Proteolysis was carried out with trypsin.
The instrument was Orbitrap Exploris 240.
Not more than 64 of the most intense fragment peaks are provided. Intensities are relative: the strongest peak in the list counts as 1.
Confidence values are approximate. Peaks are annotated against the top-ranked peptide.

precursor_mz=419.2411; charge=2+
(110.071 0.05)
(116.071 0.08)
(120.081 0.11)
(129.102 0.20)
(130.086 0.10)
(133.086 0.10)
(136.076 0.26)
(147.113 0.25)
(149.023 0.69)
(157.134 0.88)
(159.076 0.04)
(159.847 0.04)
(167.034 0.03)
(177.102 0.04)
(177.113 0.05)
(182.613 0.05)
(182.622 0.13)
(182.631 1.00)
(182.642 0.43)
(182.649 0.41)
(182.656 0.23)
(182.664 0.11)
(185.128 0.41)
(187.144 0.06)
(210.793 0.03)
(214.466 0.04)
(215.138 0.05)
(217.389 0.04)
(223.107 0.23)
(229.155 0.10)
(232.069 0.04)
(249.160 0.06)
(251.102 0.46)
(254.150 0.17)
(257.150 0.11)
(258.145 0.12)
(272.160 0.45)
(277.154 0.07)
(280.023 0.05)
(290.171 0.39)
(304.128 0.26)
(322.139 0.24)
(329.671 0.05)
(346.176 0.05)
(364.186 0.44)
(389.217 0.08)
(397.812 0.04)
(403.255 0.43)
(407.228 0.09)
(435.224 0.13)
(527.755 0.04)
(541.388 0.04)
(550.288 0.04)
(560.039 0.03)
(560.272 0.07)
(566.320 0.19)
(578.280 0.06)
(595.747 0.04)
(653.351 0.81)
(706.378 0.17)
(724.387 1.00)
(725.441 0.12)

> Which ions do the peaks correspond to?
y1 +K 147.113, y2 +E(me) 290.171, y3 +L 403.255, y4 +Y 566.320, y5 +S 653.351, y6 +A 724.387, b2 +LA 185.128, b3 +S 272.160, b4 +Y 435.224, y1-H2O 129.102, y1-NH3 130.086, y6-H2O 706.378, b3-H2O 254.150, a2 157.134, a4 407.228, internal AS 159.076, internal SY-CO 223.107, internal LE(me)-CO 229.155, internal YL-CO 249.160, internal SY 251.102, internal LE(me) 257.150, internal YL 277.154, internal ASY-H2O 304.128, internal ASY 322.139, internal SYL-H2O 346.176, internal SYL 364.186, Y immonium 136.076

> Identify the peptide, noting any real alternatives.
#1 LASYLE(me)K (0.90)

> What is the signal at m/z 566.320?
For m/z 566.320, the assignment is y4: the last 4 residues (YLEK), charge 1+.

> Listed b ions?
b2, b3 and b4.